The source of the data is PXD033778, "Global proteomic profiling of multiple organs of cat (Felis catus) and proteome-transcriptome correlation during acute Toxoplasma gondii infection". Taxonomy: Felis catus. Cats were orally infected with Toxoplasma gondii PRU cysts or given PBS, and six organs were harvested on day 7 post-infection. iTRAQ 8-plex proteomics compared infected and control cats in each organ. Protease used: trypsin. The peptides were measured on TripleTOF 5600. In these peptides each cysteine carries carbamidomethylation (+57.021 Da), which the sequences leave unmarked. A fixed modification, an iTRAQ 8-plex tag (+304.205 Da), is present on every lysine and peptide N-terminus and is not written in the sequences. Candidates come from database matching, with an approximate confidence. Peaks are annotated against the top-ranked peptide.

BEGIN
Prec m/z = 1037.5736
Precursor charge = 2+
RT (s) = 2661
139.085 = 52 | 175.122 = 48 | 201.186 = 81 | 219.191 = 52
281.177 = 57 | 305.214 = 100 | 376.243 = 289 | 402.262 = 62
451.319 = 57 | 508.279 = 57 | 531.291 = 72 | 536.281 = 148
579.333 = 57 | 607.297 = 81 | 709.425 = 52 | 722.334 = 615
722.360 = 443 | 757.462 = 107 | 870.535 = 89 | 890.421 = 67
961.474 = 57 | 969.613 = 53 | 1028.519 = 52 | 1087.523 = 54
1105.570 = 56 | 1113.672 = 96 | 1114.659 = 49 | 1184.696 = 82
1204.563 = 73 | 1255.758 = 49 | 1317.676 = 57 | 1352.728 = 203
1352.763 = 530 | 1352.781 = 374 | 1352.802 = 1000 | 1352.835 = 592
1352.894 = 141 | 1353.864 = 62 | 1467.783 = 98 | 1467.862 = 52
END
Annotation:
175.122: y1+ +R
531.291: y4+ +ENL
757.462: y6+ +LL
870.535: y7+ +I
969.613: y8+ +V
1113.672: y10+ +GS
1184.696: y11+ +A
1255.758: y12+ +A
1352.781: y13+ +P
376.243: b1+ +A
536.281: b2+ +C
722.334: b4+ +AD
890.421: b6+ +PA
961.474: b7+ +A
1317.676: b11+
1087.523: b9-H2O+
508.279: a2+
579.333: a3+
305.214: whole tag
First choice: ACADPAAGSVILLENLR, probability 99%
Modifications: only the fixed ones
Precursor mass error: +6.3 ppm
Bond coverage: 11 of 16
Protein: Phosphoglycerate kinase (PGK1, A0ABI7VS88)
Order taken from the database: A3-D4, G8-S9, E14-L16